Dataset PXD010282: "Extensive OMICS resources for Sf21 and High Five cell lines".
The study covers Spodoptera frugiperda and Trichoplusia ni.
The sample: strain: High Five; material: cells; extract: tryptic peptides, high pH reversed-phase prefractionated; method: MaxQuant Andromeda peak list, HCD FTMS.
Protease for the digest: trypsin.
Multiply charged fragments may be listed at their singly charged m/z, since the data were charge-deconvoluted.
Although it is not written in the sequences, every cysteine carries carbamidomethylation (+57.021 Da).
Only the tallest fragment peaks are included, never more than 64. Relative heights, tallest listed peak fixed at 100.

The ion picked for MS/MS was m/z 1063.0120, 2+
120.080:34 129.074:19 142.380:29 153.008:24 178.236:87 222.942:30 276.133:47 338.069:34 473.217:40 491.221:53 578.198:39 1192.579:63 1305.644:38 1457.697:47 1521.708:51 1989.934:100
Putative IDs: {"FQNTLSEITAM[Oxidation]LQQNNEK": "90%"}
Calculated monoisotopic mass: 2124.0157 Da; Mass error: -3.0 ppm; Intensity explained: 36%; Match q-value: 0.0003; Measured neutral mass: 2124.009 Da; Order not fixed by the main ion series: F1-Q2, N3-T4, S6-E7, I8-K18
Fragment assignments: immonium F at 120.080 | b2 at 276.133 | b4-H2O at 473.217 | b4 at 491.221 | y11 at 1305.644 | y13 at 1521.708